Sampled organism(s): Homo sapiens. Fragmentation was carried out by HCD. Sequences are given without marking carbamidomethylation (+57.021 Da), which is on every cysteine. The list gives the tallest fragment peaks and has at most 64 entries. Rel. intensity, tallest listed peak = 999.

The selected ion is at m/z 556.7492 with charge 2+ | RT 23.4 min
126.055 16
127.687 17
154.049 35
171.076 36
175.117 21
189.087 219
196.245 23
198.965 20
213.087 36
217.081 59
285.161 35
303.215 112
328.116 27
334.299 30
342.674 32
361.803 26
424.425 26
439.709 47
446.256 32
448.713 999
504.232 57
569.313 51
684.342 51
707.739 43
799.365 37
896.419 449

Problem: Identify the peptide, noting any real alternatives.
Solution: SEPDDHEKR (confidence 99%)

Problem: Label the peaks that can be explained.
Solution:
448.713 → y7^2+
896.419 → y7
189.087 → a2
303.215 → y2
217.081 → b2
504.232 → y8-H2O^2+
569.313 → y4
684.342 → y5
439.709 → y7-H2O^2+
799.365 → y6
213.087 → int. PD
285.161 → y4^2+
342.674 → y5^2+
175.117 → y1

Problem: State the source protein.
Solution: Intron Large complex component GCFC2 (GCFC2, P16383), residues 180 to 188.